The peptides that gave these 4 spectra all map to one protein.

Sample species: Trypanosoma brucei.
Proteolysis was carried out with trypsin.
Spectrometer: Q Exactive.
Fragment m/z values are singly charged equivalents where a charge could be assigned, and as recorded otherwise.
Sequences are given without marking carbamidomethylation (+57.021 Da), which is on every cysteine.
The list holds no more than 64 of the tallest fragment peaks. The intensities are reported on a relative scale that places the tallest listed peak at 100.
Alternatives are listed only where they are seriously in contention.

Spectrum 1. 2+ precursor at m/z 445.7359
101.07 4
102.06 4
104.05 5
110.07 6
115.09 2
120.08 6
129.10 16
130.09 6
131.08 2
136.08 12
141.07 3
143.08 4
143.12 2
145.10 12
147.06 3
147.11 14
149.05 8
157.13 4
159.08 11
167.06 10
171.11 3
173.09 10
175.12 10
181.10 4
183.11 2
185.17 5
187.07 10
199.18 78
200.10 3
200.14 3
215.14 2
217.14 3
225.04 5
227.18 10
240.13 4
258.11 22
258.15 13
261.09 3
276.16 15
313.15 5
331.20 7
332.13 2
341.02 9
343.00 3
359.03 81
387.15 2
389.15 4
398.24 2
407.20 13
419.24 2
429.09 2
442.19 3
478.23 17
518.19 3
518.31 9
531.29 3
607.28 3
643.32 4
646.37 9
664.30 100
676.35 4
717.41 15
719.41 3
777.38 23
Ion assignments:
  147.11 y1 +K
  276.16 y2 +E
  407.20 y3 +M
  478.23 y4 +A
  607.28 y5 +E
  664.30 y6 +G
  777.38 y7 +I
  227.18 b2 +LI
  129.10 y1-H2O
  130.09 y1-NH3
  258.15 y2-H2O
  199.18 a2
  143.12 internal IG-CO
  159.08 internal GE-CO
  171.11 internal IG
  187.07 internal GE
  258.11 internal GEA
  261.09 internal ME
  332.13 internal EAM
  389.15 internal GEAM
  102.06 immonium E
  104.05 immonium M
Assignment: LIGEAMEK
Confidence: 0.99

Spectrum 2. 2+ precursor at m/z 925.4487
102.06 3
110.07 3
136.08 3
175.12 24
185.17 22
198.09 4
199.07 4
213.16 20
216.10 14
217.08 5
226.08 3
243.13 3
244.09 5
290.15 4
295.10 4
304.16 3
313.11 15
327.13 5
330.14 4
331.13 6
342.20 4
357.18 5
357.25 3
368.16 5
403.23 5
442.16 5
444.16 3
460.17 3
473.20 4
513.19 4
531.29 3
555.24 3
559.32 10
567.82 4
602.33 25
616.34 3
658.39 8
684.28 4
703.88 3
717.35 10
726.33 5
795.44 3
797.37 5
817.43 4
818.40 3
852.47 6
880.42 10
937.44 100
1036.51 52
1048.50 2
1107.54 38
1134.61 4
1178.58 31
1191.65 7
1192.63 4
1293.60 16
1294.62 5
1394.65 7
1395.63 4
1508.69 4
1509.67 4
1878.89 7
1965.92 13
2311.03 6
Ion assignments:
  175.12 y1 +R
  290.15 y2 +D
  403.23 y3 +L
  531.29 y4 +Q
  602.33 y5 +A
  717.35 y6 +D
  880.42 y7 +Y
  937.44 y8 +G
  1036.51 y9 +V
  1107.54 y10 +A
  1178.58 y11 +A
  1293.60 y12 +D
  1394.65 y13 +T
  1508.69 y14 +N
  213.16 b2 +VL
  342.20 b3 +E
  726.33 b7-NH3
  797.37 b8-NH3
  185.17 a2
  198.09 internal NT-H2O
  199.07 internal TD-H2O
  216.10 internal NT
  217.08 internal TD
  226.08 internal EN-H2O
  243.13 internal LE
  244.09 internal EN
  313.11 internal NTD-H2O
  331.13 internal NTD
  357.18 internal LEN
  460.17 internal ENTD
  102.06 immonium E
  136.08 immonium Y
Assignment: VLENTDAAVGYDAQLDR
Confidence: 0.99

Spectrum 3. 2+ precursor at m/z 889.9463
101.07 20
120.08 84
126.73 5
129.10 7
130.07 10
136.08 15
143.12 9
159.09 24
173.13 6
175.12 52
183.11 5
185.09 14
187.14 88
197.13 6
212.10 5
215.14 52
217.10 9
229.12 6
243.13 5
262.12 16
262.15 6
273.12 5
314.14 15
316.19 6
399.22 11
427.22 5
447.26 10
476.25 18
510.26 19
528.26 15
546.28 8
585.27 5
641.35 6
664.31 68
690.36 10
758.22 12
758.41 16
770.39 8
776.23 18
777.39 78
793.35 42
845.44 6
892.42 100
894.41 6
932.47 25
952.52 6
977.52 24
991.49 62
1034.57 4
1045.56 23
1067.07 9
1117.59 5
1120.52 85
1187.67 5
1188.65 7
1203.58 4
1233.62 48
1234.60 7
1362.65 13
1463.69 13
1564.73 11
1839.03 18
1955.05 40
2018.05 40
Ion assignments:
  175.12 y1 +R
  476.25 y4 +SVD
  664.31 y6 +GM
  793.35 y7 +E
  892.42 y8 +V
  991.49 y9 +V
  1120.52 y10 +E
  1233.62 y11 +L
  1362.65 y12 +E
  1463.69 y13 +T
  215.14 b2 +TL
  316.19 b3 +T
  546.28 b5 +TE
  273.12 y2-NH3
  197.13 b2-H2O
  399.22 b4-H2O
  528.26 b5-H2O
  641.35 b6-H2O
  770.39 b7-H2O
  187.14 a2
  229.12 internal EV
  243.13 internal EL
Assignment: TLTTELEVVEGMSVDR
Confidence: 0.99

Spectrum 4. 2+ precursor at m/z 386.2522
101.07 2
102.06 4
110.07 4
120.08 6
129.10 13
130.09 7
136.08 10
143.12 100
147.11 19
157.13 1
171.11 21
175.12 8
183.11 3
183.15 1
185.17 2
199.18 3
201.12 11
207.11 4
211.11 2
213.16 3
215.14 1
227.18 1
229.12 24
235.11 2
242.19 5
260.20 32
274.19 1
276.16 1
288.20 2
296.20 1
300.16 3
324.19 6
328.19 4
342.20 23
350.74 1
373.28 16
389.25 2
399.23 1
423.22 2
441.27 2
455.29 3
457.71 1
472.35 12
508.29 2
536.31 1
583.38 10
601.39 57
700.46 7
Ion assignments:
  147.11 y1 +K
  260.20 y2 +L
  373.28 y3 +I
  472.35 y4 +V
  601.39 y5 +E
  700.46 y6 +V
  350.74 y6^2+
  171.11 b2 +AV
  300.16 b3 +E
  399.23 b4 +V
  129.10 y1-H2O
  130.09 y1-NH3
  242.19 y2-H2O
  583.38 y5-H2O
  143.12 a2
  185.17 internal VI-CO
  199.18 internal IL-CO
  201.12 internal VE-CO
  211.11 internal VE-H2O
  213.16 internal VI
  227.18 internal IL
  229.12 internal VE
  324.19 internal EVI-H2O
  328.19 internal VEV
  342.20 internal EVI
  441.27 internal VEVI
  455.29 internal EVIL
  102.06 immonium E
Assignment: AVEVILK
Confidence: 0.99

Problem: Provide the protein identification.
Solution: Chaperonin HSP60, mitochondrial (HSP60, Q37683).

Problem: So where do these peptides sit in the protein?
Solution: AVEVILK (130-136), LIGEAMEK (168-175), TLTTELEVVEGMSVDR (189-204), VLENTDAAVGYDAQLDR (482-498).

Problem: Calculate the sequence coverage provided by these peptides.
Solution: The peptides include 48 of the 562 residues of the protein (9%).